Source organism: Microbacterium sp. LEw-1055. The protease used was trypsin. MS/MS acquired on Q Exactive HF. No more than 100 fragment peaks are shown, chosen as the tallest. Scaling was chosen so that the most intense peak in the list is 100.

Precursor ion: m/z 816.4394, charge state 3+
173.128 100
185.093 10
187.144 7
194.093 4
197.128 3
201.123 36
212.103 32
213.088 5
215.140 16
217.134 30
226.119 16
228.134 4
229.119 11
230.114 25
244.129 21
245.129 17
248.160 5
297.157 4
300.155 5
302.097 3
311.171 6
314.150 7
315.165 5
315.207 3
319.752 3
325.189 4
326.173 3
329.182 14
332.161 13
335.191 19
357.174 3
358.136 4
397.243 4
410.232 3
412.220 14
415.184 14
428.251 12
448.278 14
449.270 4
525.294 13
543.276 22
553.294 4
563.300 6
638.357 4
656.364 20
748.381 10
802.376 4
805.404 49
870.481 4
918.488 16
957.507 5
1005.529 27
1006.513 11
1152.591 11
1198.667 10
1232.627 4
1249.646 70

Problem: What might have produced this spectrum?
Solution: TVQTLIDADKIPFSLGGQDLSTK
Estimated probability: 99%
Other contenders: none

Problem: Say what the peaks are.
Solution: 173.128 -> a2 | 187.144 -> int(TL-CO) | 197.128 -> int(TL-H2O) | 201.123 -> b2 | 212.103 -> int(QT-H2O) | 215.140 -> int(TL) | 217.134 -> int(PF-CO) | 228.134 -> int(VQ) | 229.119 -> int(ID) | 230.114 -> int(QT) | 244.129 -> int(DK) | 245.129 -> int(PF) | 248.160 -> y2 | 300.155 -> int(IDA) | 302.097 -> int(DAD) | 311.171 -> b3-H2O | 314.150 -> int(PFS-H2O) | 315.165 -> int(ADK) | 329.182 -> b3 | 332.161 -> int(PFS) | 335.191 -> y3 | 357.174 -> int(QDL) | 358.136 -> int(GGQD) | 412.220 -> b4-H2O | 415.184 -> int(IDAD) | 428.251 -> int(ADKI) | 448.278 -> y4 | 525.294 -> b5-H2O | 563.300 -> y5 | 748.381 -> y7 | 805.404 -> y8 | 918.488 -> y9 | 1005.529 -> y10 | 1152.591 -> y11 | 1198.667 -> b11 | 1232.627 -> y12-NH3 | 1249.646 -> y12